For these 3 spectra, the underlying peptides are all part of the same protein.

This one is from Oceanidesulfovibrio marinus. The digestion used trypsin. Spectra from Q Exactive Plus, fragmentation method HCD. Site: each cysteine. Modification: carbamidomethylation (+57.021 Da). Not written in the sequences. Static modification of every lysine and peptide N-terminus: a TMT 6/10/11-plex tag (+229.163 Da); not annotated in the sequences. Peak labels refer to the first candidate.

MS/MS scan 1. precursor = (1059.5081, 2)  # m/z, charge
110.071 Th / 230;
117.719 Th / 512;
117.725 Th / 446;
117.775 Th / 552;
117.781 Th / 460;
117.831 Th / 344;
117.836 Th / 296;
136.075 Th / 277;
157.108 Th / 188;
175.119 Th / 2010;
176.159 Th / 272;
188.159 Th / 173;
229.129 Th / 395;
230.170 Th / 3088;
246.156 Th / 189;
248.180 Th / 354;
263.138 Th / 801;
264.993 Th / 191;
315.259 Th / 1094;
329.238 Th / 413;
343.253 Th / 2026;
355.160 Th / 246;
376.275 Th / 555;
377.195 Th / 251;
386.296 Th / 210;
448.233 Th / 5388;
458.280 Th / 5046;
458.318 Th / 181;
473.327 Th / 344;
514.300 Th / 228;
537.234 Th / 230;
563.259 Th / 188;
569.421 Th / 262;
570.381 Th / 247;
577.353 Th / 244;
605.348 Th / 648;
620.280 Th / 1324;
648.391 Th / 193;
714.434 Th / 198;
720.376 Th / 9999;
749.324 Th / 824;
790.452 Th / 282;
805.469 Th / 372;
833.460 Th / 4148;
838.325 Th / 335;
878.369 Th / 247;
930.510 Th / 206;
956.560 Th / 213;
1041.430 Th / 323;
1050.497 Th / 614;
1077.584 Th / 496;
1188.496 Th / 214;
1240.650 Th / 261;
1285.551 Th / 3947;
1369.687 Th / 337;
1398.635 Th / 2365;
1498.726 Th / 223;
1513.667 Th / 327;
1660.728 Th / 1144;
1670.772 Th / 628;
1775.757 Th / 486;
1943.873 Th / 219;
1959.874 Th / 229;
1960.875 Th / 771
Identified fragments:
175.119: y1 +R
246.156: y2 +A
377.195: y3 +M
448.233: y4 +A
563.259: y5 +D
620.280: y6 +G
749.324: y7 +E
878.369: y8 +E
1041.430: y9 +Y
1188.496: y10 +F
1285.551: y11 +P
1398.635: y12 +I
1513.667: y13 +D
1660.728: y14 +F
1775.757: y15 +D
343.253: b1 +L
458.280: b2 +D
605.348: b3 +F
720.376: b4 +D
833.460: b5 +I
930.510: b6 +P
1077.584: b7 +F
1240.650: b8 +Y
1369.687: b9 +E
1498.726: b10 +E
1670.772: b12 +GD
157.108: y1-H2O
229.129: y2-NH3
315.259: a1
577.353: a3
805.469: a5
1050.497: precursor-H2O++
537.234: PFYE internal
136.075: imm(Y)
230.170: intact tag
Match: LDFDIPFYEEGDAMAR
Match probability: 99%

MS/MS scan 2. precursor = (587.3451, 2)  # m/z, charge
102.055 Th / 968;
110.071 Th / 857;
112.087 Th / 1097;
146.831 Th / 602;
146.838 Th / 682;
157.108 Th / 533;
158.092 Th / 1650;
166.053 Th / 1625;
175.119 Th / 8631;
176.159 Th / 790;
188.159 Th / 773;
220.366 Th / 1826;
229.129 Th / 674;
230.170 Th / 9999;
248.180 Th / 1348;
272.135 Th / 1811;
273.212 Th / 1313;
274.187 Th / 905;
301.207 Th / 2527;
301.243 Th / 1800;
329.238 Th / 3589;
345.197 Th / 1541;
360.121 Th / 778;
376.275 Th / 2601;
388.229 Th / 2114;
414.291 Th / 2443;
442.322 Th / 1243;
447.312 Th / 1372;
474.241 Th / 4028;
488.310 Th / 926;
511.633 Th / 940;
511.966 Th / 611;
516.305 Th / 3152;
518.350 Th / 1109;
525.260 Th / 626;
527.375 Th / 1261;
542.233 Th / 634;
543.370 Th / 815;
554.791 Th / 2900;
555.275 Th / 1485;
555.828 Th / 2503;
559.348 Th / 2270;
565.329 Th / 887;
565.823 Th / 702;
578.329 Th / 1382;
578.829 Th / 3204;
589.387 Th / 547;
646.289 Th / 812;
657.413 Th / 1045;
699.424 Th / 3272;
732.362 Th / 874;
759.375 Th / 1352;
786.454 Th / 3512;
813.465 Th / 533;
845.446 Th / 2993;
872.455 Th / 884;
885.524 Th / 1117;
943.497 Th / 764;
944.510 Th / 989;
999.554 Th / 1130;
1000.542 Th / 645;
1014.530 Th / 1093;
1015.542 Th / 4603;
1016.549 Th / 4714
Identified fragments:
175.119: y1 +R
388.229: y3 +VN
732.362: y6 +TNE
845.446: y7 +L
329.238: b1 +V
442.322: b2 +L
543.370: b3 +T
657.413: b4 +N
786.454: b5 +E
885.524: b6 +V
157.108: y1-H2O
158.092: y1-NH3
272.135: y2-NH3
301.243: a1
578.829: precursor-NH3++
102.055: imm(E)
112.087: imm(R-NH3)
230.170: intact tag
Match: VLTNEVNR
Match probability: 99%

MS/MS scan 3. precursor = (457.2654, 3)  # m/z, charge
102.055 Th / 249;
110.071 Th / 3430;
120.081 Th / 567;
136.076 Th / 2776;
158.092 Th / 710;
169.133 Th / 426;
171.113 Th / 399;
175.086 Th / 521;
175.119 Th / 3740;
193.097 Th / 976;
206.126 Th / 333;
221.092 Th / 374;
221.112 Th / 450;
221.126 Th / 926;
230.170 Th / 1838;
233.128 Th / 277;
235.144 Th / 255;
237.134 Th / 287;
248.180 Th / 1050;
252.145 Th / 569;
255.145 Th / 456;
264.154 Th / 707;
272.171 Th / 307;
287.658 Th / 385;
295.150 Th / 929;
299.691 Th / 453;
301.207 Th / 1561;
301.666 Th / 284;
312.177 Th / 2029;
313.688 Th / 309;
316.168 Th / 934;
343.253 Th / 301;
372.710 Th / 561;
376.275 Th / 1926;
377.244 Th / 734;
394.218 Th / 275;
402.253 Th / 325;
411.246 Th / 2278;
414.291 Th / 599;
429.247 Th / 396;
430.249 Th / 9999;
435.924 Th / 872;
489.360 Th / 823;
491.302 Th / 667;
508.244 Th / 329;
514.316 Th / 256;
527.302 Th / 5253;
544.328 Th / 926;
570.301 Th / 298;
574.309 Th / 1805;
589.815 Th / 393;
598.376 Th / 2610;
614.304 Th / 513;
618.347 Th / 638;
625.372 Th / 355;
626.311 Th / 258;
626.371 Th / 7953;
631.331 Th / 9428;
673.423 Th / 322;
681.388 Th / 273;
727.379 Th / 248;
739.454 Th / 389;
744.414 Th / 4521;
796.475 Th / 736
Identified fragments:
175.119: y1 +R
312.177: y2 +H
411.246: y3 +V
206.126: y3++
574.309: y4 +Y
287.658: y4++
631.331: y5 +G
316.168: y5++
744.414: y6 +L
372.710: y6++
301.207: b1 +A
430.249: b2 +E
527.302: b3 +P
626.371: b4 +V
739.454: b5 +L
796.475: b6 +G
158.092: y1-NH3
295.150: y2-NH3
394.218: y3-NH3
614.304: y5-NH3
402.253: a2
598.376: a4
171.113: LG internal
193.097: GY-CO internal
221.092: GY internal
237.134: VH internal
102.055: imm(E)
110.071: imm(H)
136.076: imm(Y)
230.170: intact tag
Match: AEPVLGYVHR
Match probability: 99%

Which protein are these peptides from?
NADH-quinone oxidoreductase subunit D (nuoD, A0ABX6NP24).

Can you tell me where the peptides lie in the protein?
AEPVLGYVHR (73-82), VLTNEVNR (136-143), LDFDIPFYEEGDAMAR (278-293).

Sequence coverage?
Of the 406 residues in the protein, the peptides cover 34, or 8%.